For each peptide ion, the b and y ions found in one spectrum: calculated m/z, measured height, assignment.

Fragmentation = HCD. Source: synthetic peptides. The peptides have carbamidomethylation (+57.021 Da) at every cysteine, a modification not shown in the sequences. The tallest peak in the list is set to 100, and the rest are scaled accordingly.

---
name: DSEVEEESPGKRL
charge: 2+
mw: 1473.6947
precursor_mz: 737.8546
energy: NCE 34
mz_values: [203.07, 288.20, 329.21, 332.11, 431.18, 458.25, 473.32, 522.77, 560.22, 570.37, 572.30, 636.83, 657.40, 672.31, 680.34, 689.26, 786.45, 818.31, 915.49, 1044.53, 1143.60, 1272.64]
intensity_values: [18, 10, 1, 72, 19, 3, 4, 8, 7, 53, 16, 8, 53, 3, 7, 5, 51, 2, 63, 100, 23, 4]
ann: ["b2", "y2", "y6++", "b3", "b4", "y8++", "y4", "y9++", "b5", "y5", "y10++", "y11++", "y6", "b12++", "y12++", "b6", "y7", "b7", "y8", "y9", "y10", "y11"]

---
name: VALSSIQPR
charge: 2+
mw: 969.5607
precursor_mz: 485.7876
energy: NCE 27
mz_values: [171.11, 175.12, 272.17, 284.20, 300.68, 344.19, 371.23, 400.23, 400.73, 436.25, 458.26, 513.31, 571.34, 600.35, 687.38, 699.40, 800.46, 871.50]
intensity_values: [51, 1, 12, 10, 2, 2, 4, 15, 11, 1, 1, 15, 1, 41, 100, 1, 70, 25]
ann: ["b2", "y1", "y2", "b3", "y5++", "y6++", "b4", "y3", "y7++", "y8++", "b5", "y4", "b6", "y5", "y6", "b7", "y7", "y8"]

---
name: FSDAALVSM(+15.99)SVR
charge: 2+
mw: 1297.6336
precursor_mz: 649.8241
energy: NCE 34
mz_values: [175.12, 235.11, 274.19, 347.68, 350.13, 361.22, 404.22, 421.17, 439.74, 492.21, 508.25, 595.29, 605.29, 694.36, 704.36, 807.44, 878.48, 949.51, 1064.54, 1151.57]
intensity_values: [23, 32, 6, 1, 79, 13, 1, 24, 1, 24, 12, 95, 9, 100, 1, 78, 48, 19, 23, 12]
ann: ["y1", "b2", "y2", "y6++", "b3", "y3", "y7++", "b4", "y8++", "b5", "y4", "y5", "b6", "y6", "b7", "y7", "y8", "y9", "y10", "y11"]

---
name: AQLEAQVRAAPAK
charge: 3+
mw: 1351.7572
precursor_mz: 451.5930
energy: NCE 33
mz_values: [147.11, 200.10, 218.15, 307.19, 313.19, 315.20, 356.73, 386.24, 420.76, 442.23, 448.75, 456.27, 457.28, 484.27, 520.80, 568.31, 577.34, 613.38, 712.45, 840.51, 896.49, 911.54, 1040.58]
intensity_values: [56, 95, 11, 2, 5, 58, 4, 6, 14, 4, 1, 66, 7, 2, 69, 3, 100, 12, 17, 28, 1, 45, 12]
ann: ["y1", "b2", "y2", "y6++", "b3", "y3", "y7++", "y4", "y8++", "b4", "b8++", "y9++", "y5", "b9++", "y10++", "b11++", "y11++", "y6", "y7", "y8", "b8", "y9", "y10"]

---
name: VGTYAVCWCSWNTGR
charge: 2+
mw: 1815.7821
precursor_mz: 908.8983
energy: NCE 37
mz_values: [157.10, 175.12, 232.14, 258.14, 333.19, 447.23, 492.25, 633.31, 720.34, 880.37, 1066.45, 1226.48, 1325.55, 1396.59, 1559.65]
intensity_values: [11, 14, 11, 16, 11, 23, 8, 14, 27, 41, 43, 100, 49, 35, 5]
ann: ["b2", "y1", "y2", "b3", "y3", "y4", "b5", "y5", "y6", "y7", "y8", "y9", "y10", "y11", "y12"]

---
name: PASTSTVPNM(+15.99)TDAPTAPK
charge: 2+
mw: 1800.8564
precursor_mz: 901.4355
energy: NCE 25
mz_values: [169.10, 244.17, 256.13, 315.20, 357.18, 416.25, 444.21, 513.30, 545.26, 579.78, 584.34, 644.33, 699.37, 741.38, 800.41, 817.39, 1061.49, 1158.55, 1218.53, 1257.61, 1289.57, 1358.66, 1445.69, 1546.74, 1558.71]
intensity_values: [3, 11, 5, 3, 5, 1, 4, 9, 9, 4, 8, 24, 1, 1, 3, 1, 2, 100, 3, 8, 2, 5, 4, 2, 2]
ann: ["b2", "y2", "b3", "y3", "b4", "y4", "b5", "y5", "b6", "y11++", "y6", "b7", "y7", "b8", "y8", "y16++", "y10", "y11", "b12", "y12", "b13", "y13", "y14", "y15", "b16"]

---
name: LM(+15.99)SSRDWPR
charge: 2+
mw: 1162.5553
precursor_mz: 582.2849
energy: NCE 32
mz_values: [175.12, 261.13, 272.17, 408.71, 452.23, 458.25, 573.28, 591.29, 706.32, 892.40, 903.44]
intensity_values: [18, 4, 12, 4, 9, 100, 16, 2, 35, 5, 2]
ann: ["y1", "b2", "y2", "y6++", "y7++", "y3", "y4", "b5", "b6", "b7", "y7"]

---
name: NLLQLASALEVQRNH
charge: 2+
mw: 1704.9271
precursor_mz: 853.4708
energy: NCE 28
mz_values: [156.08, 228.13, 270.12, 341.22, 426.22, 469.28, 527.28, 554.28, 562.79, 582.36, 619.34, 683.37, 718.91, 739.91, 775.94, 782.39, 796.45, 811.47, 895.47, 924.55, 966.51, 1053.54, 1124.58, 1152.66, 1237.66, 1280.72, 1365.72, 1436.82, 1478.81, 1550.86]
intensity_values: [36, 98, 14, 93, 24, 56, 2, 36, 5, 44, 12, 38, 1, 66, 1, 44, 9, 9, 46, 7, 37, 95, 100, 3, 57, 1, 46, 6, 10, 15]
ann: ["y1", "b2", "y2", "b3", "y3", "b4", "y9++", "y4", "y10++", "b5", "y11++", "y12++", "b13++", "y13++", "b14++", "y6", "y14++", "b8", "y7", "b9", "y8", "y9", "y10", "b11", "y11", "b12", "y12", "b13", "y13", "b14"]

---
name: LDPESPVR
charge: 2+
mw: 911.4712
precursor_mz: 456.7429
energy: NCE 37
mz_values: [175.12, 229.12, 229.64, 274.19, 342.69, 371.24, 458.27, 587.31, 684.37, 799.39]
intensity_values: [16, 11, 1, 1, 33, 22, 100, 74, 70, 3]
ann: ["y1", "b2", "y4++", "y2", "y6++", "y3", "y4", "y5", "y6", "y7"]

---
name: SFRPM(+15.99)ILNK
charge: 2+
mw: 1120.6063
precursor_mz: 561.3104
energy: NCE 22
mz_values: [147.11, 235.11, 261.16, 318.15, 374.24, 374.69, 391.21, 431.24, 487.32, 488.26, 488.26, 635.30, 731.41, 748.38, 861.47, 975.51]
intensity_values: [48, 6, 70, 4, 21, 10, 30, 14, 4, 19, 19, 10, 20, 44, 100, 59]
ann: ["y1", "b2", "y2", "b5++", "y3", "b6++", "b3", "b7++", "y4", "b8++", "b4", "b5", "y6", "b6", "b7", "b8"]

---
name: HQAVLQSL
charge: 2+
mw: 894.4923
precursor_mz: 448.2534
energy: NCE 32
mz_values: [110.07, 132.10, 218.62, 219.13, 266.12, 275.16, 337.16, 347.19, 436.23, 549.31, 677.37, 764.40]
intensity_values: [22, 39, 3, 54, 43, 4, 36, 1, 100, 59, 17, 4]
ann: ["imm. H", "y1", "b4++", "y2", "b2", "b5++", "b3", "y3", "b4", "b5", "b6", "b7"]

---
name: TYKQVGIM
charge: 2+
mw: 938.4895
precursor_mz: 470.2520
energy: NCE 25
mz_values: [150.06, 263.14, 265.12, 310.67, 320.16, 339.18, 393.21, 395.73, 419.23, 419.73, 521.27, 547.29, 620.34, 675.39, 677.36, 790.45, 838.45]
intensity_values: [100, 12, 12, 1, 3, 11, 3, 3, 2, 2, 7, 3, 13, 63, 59, 36, 8]
ann: ["y1", "y2", "b2", "b5++", "y3", "b6++", "b3", "b7++", "y4", "y7++", "b4", "y5", "b5", "y6", "b6", "b7", "y7"]

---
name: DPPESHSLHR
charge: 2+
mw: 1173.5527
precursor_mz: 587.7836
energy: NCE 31
mz_values: [175.12, 213.09, 310.14, 312.18, 368.70, 433.22, 481.74, 512.29, 530.27, 649.35, 736.38, 865.43, 962.48]
intensity_values: [2, 3, 1, 1, 1, 1, 14, 1, 100, 2, 3, 2, 13]
ann: ["y1", "b2", "b3", "y2", "y6++", "y7++", "y8++", "y4", "y9++", "y5", "y6", "y7", "y8"]

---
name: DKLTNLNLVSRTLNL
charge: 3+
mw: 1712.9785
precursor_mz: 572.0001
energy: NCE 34
mz_values: [132.10, 244.13, 246.14, 343.20, 357.21, 400.22, 456.76, 458.26, 515.31, 571.85, 572.30, 616.38, 627.86, 678.39, 685.39, 703.41, 734.93, 735.94, 791.95, 799.43, 802.48, 912.51, 915.56, 1011.58, 1029.61]
intensity_values: [20, 14, 10, 4, 12, 5, 4, 10, 1, 3, 34, 7, 2, 4, 19, 100, 4, 1, 5, 26, 66, 9, 18, 3, 6]
ann: ["y1", "b2", "y2", "b6++", "b3", "b7++", "b8++", "b4", "y9++", "y10++", "b5", "y5", "b11++", "b12++", "b6", "y6", "b13++", "y13++", "b14++", "b7", "y7", "b8", "y8", "b9", "y9"]